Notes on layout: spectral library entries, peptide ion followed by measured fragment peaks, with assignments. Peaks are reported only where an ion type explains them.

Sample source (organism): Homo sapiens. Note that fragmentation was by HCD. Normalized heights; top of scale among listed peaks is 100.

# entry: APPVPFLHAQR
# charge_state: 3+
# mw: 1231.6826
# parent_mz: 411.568
110.071 / 9% <immonium H>;
120.081 / 69% <immonium F>;
141.102 / 46% <a2>;
169.097 / 18% <b2>;
169.133 / 46% <int PV-CO>;
175.119 / 15% <y1>;
197.128 / 18% <int PV>;
217.133 / 17% <int PF-CO>;
245.128 / 18% <int PF>;
256.142 / 6% <y4^2>;
294.181 / 8% <int PPV>;
303.177 / 3% <y2>;
312.681 / 5% <y5^2>;
322.185 / 3% <int LHA>;
358.213 / 5% <int PFL>;
374.214 / 14% <y3>;
386.217 / 7% <y6^2>;
387.888 / 17% <y10^3>;
434.742 / 100% <y7^2>;
484.276 / 5% <y8^2>;
495.267 / 3% <int PFLH>;
511.273 / 29% <y4>;
532.805 / 6% <y9^2>;
538.305 / 4% <int PPVPF>;
581.330 / 3% <y10^2>;
581.831 / 3% <y10^2 13C>;
624.357 / 25% <y5>;
651.387 / 4% <int PPVPFL>;
771.424 / 14% <y6>;
851.453 / 3% <y7-NH3>;
868.477 / 77% <y7>
$$$$
Posterior probability: 0.99

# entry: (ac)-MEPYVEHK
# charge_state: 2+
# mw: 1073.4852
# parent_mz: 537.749
110.071 / 12% <immonium H>;
129.102 / 15% <y1-H2O>;
130.086 / 4% <y1-NH3>;
136.076 / 28% <immonium Y>;
146.063 / 50% <a1>;
147.112 / 13% <y1>;
174.058 / 51% <b1>;
233.129 / 17% <int PY-CO>;
261.124 / 10% <int PY>;
266.161 / 17% <y2-H2O>;
267.108 / 9% <int EH>;
284.171 / 41% <y2>;
303.101 / 10% <b2>;
366.177 / 4% <int VEH>;
377.700 / 13% <y6-H2O^2>;
386.702 / 54% <y6^2>;
395.204 / 13% <y3-H2O>;
413.214 / 13% <y3>;
442.218 / 40% <y7-H2O^2>;
489.234 / 9% <int EPYV>;
494.272 / 4% <y4-H2O>;
512.283 / 29% <y4>;
626.289 / 18% <int PYVEH>;
675.345 / 30% <y5>;
754.391 / 4% <y6-H2O>;
772.399 / 100% <y6>;
883.430 / 16% <y7-H2O>;
901.438 / 10% <y7>
$$$$
Posterior probability: 0.99

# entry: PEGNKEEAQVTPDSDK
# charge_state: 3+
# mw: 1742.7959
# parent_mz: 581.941
101.072 / 11% <immonium Q>;
102.055 / 46% <immonium E>;
129.102 / 67% <y1-H2O>;
130.086 / 21% <y1-NH3>;
147.113 / 32% <y1>;
185.092 / 9% <int PD-CO>;
187.071 / 15% <int EG>;
199.108 / 40% <a2>;
200.103 / 8% <int AQ>;
201.123 / 10% <int VT>;
213.086 / 18% <int PD>;
227.102 / 25% <b2>;
241.081 / 15% <int EE-H2O>;
259.094 / 9% <int EE>;
262.138 / 11% <y2>;
284.124 / 9% <b3>;
300.121 / 9% <int PDS>;
319.154 / 8% <b6-H2O^2>;
349.172 / 35% <y3>;
398.169 / 10% <b4>;
415.145 / 20% <int PDSD>;
436.707 / 11% <y8-NH3^2>;
464.197 / 16% <y4>;
543.241 / 12% <y5-H2O>;
561.251 / 100% <y5>;
662.298 / 56% <y6>;
761.372 / 22% <y7>;
784.346 / 8% <b7>;
872.403 / 17% <y8-NH3>;
983.436 / 9% <b9>
$$$$
Posterior probability: 0.99

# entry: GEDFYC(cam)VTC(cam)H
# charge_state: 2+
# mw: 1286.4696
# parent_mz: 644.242
102.055 / 23% <immonium E>;
110.072 / 29% <immonium H>;
120.081 / 48% <immonium F>;
133.043 / 11% <immonium C(cam)>;
136.075 / 48% <immonium Y>;
156.077 / 76% <y1>;
159.076 / 65% <a2>;
169.059 / 4% <b2-H2O>;
187.071 / 75% <b2>;
201.123 / 5% <int VT>;
235.107 / 39% <int DF-CO>;
245.076 / 5% <int ED>;
263.102 / 11% <int DF>;
284.087 / 6% <b3-H2O>;
298.097 / 10% <y2-H2O>;
302.098 / 100% <b3>;
316.106 / 44% <y2>;
324.100 / 5% <int YC(cam)>;
343.142 / 4% <int C(cam)VT-H2O>;
361.153 / 5% <int C(cam)VT>;
417.155 / 63% <y3>;
516.221 / 38% <y4>;
676.252 / 69% <y5>;
839.316 / 73% <y6>;
986.380 / 21% <y7>;
1101.411 / 30% <y8>
$$$$
Posterior probability: 0.99

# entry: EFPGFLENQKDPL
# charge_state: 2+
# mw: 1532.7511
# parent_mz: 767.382
120.081 / 20% <immonium F>;
127.087 / 4% <int PG-CO>;
155.082 / 14% <int PG>;
185.092 / 5% <int DP-CO>;
213.087 / 4% <int DP>;
229.155 / 100% <y2>;
245.129 / 3% <int FP>;
249.123 / 38% <a2>;
257.161 / 3% <int QK>;
259.107 / 3% <b2-H2O>;
277.118 / 8% <b2>;
302.150 / 18% <int FPG>;
344.183 / 12% <y3>;
356.162 / 5% <b3-H2O>;
413.182 / 7% <b4-H2O>;
415.234 / 7% <int PGFL>;
472.275 / 6% <y4>;
486.230 / 9% <int NQKD>;
544.278 / 12% <int PGFLE>;
620.818 / 5% <y11-NH3^2>;
629.328 / 38% <y11^2>;
658.317 / 7% <int PGFLEN>;
714.379 / 6% <y6>;
825.410 / 4% <y7-H2O>;
843.423 / 8% <y7>;
956.508 / 9% <y8>;
1103.565 / 4% <y9>;
1160.598 / 8% <y10>;
1257.649 / 18% <y11>;
1287.605 / 9% <b11-H2O>;
1305.613 / 8% <b11>
$$$$
Posterior probability: 0.99